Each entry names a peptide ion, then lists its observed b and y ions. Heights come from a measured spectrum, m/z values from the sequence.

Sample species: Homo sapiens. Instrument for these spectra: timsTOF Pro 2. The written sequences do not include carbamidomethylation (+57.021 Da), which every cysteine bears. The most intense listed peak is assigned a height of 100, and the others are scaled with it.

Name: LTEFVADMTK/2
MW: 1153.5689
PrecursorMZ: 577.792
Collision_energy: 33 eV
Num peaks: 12
215.139 72 b2
344.182 29 b3
379.201 39 y3
491.250 65 b4
494.228 57 y4
565.265 30 y5
590.318 47 b5
661.356 52 b6
664.333 38 y6
811.402 100 y7
940.444 66 y8
1041.492 35 y9

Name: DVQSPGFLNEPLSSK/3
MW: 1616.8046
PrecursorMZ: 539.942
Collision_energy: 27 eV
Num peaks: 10
343.161 51 b3
430.193 100 b4
434.261 53 y4
531.314 58 y5
584.267 54 b6
594.817 61 y11^2
660.356 65 y6
731.336 43 b7
774.399 38 y7
887.483 39 y8

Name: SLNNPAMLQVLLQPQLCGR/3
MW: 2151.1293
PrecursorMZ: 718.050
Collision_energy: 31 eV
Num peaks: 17
365.687 56 y6^2
429.716 100 y7^2
505.255 10 y4
592.334 85 y10^2
633.314 58 y5
712.906 68 y12^2
728.340 57 b7
730.366 52 y6
841.424 30 b8
858.425 40 y7
862.471 70 y15^2
969.482 58 b9
971.509 46 y8
1068.551 44 b10
1084.593 32 y9
1183.662 32 y10
1294.719 19 b12

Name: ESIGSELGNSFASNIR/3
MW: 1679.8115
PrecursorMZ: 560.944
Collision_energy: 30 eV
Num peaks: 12
354.195 51 y6^2
489.278 100 y4
539.786 62 y10^2
560.315 86 y5
603.262 56 b6
707.383 70 y6
716.346 28 b7
773.368 36 b8
794.416 46 y7
974.443 22 b10
1078.564 13 y10
1207.607 26 y11